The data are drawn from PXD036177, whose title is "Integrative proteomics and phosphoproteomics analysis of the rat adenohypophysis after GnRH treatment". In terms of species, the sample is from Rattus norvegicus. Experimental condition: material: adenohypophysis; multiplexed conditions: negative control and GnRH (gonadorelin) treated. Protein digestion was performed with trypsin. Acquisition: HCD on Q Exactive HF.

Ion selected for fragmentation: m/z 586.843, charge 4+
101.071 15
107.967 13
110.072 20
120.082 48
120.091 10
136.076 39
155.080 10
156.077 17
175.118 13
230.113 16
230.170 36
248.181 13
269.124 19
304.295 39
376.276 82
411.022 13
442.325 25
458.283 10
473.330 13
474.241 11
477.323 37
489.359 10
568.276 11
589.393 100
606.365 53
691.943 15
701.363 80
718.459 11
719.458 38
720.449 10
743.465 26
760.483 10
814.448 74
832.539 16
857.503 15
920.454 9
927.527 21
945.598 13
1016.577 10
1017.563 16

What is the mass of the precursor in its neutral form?
Taking the proton mass 1.00728 off the m/z and then multiplying by 4 gives 2343.343 Da.

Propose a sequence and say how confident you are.
[+229.1629]-EVENLILENTQLLETK[+229.1629]
Probability: 99%

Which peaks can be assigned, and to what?
101.071 Q immonium; 230.170 whole tag; 376.276 y1; 458.283 b2; 477.323 y2; 606.365 y3; 701.363 b4; 719.458 y4; 814.448 b5; 832.539 y5; 927.527 b6